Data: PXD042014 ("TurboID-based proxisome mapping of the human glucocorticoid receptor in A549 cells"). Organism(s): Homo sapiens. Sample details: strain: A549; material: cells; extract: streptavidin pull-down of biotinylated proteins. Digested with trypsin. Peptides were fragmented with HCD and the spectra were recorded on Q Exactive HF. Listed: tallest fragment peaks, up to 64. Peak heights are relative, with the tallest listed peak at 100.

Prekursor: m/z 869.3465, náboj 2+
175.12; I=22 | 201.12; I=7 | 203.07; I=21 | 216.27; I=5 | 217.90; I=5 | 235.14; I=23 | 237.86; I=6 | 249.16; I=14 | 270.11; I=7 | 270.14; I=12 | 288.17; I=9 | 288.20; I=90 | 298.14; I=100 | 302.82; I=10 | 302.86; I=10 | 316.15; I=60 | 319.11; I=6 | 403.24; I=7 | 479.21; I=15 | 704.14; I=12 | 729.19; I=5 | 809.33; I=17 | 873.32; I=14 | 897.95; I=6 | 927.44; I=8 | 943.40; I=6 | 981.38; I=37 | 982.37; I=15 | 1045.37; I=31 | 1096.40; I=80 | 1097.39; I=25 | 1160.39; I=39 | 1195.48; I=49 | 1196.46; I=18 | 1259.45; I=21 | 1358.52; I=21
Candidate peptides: {"DSLYVDGDC(+119.00)TM(+15.99)DIR": "85%"}
Modifications: cysteinylation on C9 and oxidation on M11
Monoisotopic mass: 1736.6692 Da
Precursor mass error: +5.3 ppm
Backbone bonds with an ion: 8 of 13
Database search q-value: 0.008
Source protein: Profilin-2 (PFN2, P35080)
Residues: 76-89
Species: Homo sapiens
Observed mass: 1736.678 Da
Stretches of unproven order: D1-S2, G7-D8, C9-D12
Fragment assignments: 298.14 b3-18 | 288.20 y2 | 1096.40 y9-64 | 316.15 b3 | 1195.48 y10-64 | 1160.39 y9 | 1045.37 y8 | 175.12 y1 | 203.07 b2 | 1259.45 y10 | 1358.52 y11-64 | 809.33 y6-64 | 479.21 b4 | 873.32 y6 | 201.12 internal SL